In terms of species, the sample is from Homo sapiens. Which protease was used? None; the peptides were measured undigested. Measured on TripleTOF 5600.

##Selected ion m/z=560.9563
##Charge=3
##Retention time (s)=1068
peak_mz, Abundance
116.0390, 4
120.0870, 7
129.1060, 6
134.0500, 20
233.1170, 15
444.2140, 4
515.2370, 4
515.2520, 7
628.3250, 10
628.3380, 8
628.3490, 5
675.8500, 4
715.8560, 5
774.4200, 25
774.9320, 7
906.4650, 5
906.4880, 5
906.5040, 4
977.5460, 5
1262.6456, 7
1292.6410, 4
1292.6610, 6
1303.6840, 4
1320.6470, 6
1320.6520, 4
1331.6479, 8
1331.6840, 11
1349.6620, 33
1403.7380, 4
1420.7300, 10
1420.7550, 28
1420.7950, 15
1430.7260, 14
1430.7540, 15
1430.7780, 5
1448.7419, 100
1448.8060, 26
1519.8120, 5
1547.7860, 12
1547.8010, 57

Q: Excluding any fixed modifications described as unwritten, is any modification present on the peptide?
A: Negative.

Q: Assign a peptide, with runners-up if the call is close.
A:
* KGEEALFTTRESVVD 0.99

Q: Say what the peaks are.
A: y1+ = 134.0500; y2+ = 233.1170; y8+ = 906.4650; b4+ = 444.2140; b5+ = 515.2520; b6+ = 628.3250; b11+ = 1262.6456; b12+ = 1349.6620; b13+ = 1448.7419; b14+ = 1547.8010; b14++ = 774.4200; y1-H2O+ = 116.0390; b12-H2O+ = 1331.6479; b13-H2O+ = 1430.7260; b13-H2O++ = 715.8560; a13+ = 1420.7550; a14+ = 1519.8120; b14++ isotope = 774.9320

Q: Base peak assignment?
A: m/z 1448.7419 corresponds to b13+, i.e. the first 13 residues (KGEEALFTTRESV), charge 1+.